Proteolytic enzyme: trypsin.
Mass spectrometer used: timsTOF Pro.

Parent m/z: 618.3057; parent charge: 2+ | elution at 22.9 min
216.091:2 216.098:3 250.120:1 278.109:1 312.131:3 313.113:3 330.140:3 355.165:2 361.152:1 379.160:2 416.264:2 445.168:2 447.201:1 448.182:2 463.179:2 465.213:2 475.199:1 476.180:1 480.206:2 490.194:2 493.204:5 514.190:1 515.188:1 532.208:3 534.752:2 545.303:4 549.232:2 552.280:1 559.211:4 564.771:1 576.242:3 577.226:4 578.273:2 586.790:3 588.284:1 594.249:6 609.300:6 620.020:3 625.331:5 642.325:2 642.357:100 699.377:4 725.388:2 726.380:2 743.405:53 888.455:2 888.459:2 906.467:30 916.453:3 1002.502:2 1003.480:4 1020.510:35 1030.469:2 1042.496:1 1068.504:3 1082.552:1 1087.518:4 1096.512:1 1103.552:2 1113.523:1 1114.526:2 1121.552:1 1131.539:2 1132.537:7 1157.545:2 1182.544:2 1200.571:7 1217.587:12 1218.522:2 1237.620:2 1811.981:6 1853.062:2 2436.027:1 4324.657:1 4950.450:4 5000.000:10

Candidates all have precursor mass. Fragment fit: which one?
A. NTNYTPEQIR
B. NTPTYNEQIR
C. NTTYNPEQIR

A fits best. Matched b and y ions per candidate: 11 for A, 5 for B and 8 for C.

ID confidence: 99%
Interpreted peaks: b2 216.10; b3-H2O 312.13; b3-NH3 313.11; b3 330.14; int TNY-H2O 361.15; int TNY 379.16; y3 416.26; b4-NH3 476.18; int TNYT 480.21; b4 493.20; y4 545.30; y9-H2O^2 552.28; b5-H2O 576.24; b5-NH3 577.23; b5 594.25; precursor-H2O^2 609.30; y5-NH3 625.33; y5 642.36; y6-H2O 725.39; y6-NH3 726.38; y6 743.41; y7-H2O 888.46; y7 906.47; y8-H2O 1002.50; y8-NH3 1003.48; y8 1020.51; y9-H2O 1103.55; y9 1121.55